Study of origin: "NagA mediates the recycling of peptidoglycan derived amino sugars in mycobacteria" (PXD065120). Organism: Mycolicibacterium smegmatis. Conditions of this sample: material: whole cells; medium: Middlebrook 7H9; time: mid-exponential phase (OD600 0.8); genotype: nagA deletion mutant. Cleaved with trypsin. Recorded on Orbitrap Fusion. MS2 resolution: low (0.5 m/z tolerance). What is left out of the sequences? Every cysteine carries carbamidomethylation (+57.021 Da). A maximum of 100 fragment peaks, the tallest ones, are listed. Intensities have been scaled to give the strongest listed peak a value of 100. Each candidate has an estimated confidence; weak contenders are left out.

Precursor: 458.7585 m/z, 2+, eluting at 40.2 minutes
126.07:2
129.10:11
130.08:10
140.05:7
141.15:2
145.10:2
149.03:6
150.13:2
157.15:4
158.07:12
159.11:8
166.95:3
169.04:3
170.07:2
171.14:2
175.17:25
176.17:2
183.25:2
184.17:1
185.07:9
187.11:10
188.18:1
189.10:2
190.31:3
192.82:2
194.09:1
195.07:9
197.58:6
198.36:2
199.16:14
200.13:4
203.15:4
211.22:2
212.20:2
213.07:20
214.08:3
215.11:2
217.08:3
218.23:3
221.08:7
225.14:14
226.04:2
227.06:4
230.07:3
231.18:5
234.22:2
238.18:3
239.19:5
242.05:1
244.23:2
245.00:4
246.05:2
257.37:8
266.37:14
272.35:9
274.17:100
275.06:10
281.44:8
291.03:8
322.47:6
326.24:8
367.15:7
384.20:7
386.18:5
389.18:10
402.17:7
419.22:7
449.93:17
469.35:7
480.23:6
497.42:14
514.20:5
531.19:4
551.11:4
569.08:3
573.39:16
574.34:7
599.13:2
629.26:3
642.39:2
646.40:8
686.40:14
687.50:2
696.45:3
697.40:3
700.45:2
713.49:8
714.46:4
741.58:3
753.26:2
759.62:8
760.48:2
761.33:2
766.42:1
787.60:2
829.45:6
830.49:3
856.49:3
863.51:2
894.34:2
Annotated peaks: {"175.17": "y1", "274.17": "y2", "389.18": "y3", "573.39": "y5", "686.40": "y6", "231.18": "b2", "157.15": "y1-H2O", "158.07": "y1-NH3", "213.07": "b2-H2O", "326.24": "b3-H2O", "203.15": "a2", "449.93": "precursor-H2O^2", "574.34": "y5 13C", "687.50": "y6 13C"}
Rank 1: ETLIADVR
Confidence in the match: very high, 99%
Modifications: none; Theoretical neutral mass: 915.5025 Da; Backbone bonds with an ion: 5 of 7; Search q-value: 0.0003; From protein: glycogen phosphorylase (MSMEG_4915, A0R1Y2); Residues: 474-481; Observed mass: 915.502 Da; Residues whose order the peaks leave open: E1-T2, I4-A5